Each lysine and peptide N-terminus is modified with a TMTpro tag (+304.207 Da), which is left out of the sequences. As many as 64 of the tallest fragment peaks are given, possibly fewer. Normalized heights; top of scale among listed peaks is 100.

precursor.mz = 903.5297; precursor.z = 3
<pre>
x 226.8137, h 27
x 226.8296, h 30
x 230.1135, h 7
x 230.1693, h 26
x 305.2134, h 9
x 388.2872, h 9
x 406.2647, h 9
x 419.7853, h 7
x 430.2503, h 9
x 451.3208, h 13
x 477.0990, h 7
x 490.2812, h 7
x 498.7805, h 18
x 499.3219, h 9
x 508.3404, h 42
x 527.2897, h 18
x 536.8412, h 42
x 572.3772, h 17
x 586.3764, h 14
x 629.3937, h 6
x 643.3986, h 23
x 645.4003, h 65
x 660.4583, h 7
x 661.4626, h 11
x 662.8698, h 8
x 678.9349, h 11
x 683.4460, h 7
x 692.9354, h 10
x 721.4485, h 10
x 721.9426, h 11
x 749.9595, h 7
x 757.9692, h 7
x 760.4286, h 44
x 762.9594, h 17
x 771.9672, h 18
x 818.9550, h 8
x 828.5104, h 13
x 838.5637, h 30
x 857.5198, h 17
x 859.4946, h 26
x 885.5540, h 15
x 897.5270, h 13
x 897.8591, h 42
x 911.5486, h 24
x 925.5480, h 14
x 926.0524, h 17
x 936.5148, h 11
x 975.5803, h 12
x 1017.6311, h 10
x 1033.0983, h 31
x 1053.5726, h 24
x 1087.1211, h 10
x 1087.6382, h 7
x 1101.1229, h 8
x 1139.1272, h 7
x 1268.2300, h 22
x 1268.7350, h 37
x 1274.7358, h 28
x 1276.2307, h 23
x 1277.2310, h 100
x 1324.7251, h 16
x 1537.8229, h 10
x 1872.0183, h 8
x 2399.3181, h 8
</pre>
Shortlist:
  TKPHVNVGTIGHVDHGK - 0.99
Modified residues: only the fixed ones
Precursor mass error: -1.1 ppm
Neutral mass: 2707.567 Da
Residues the ladder does not order: P3-H4
Peak annotations: 305.2134 (cleaved tag), 406.2647 (b(1)), 419.7853 (b(2)^2), 430.2503 (y(5)^2), 451.3208 (y(1)), 498.7805 (y(6)^2), 508.3404 (y(2)), 527.2897 (y(7)^2), 536.8412 (b(4)^2), 586.3764 (b(5)^2), 643.3986 (b(6)^2), 645.4003 (y(3)), 662.8698 (y(10)^2), 692.9354 (b(7)^2), 721.4485 (b(8)^2), 760.4286 (y(4)), 762.9594 (b(9)-H2O^2), 771.9672 (b(9)^2), 818.9550 (y(13)^2), 828.5104 (b(10)^2), 838.5637 (b(2)), 859.4946 (y(5)), 897.5270 (prec-H2O^3), 897.8591 (prec-NH3^3), 925.5480 (b(12)^2), 926.0524 (b(12)^2 isotope), 1053.5726 (y(7)), 1101.1229 (b(15)^2), 1324.7251 (y(10)), 1537.8229 (y(12))

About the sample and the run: For digestion, trypsin was used. Mass spectrometer: Orbitrap Fusion Lumos.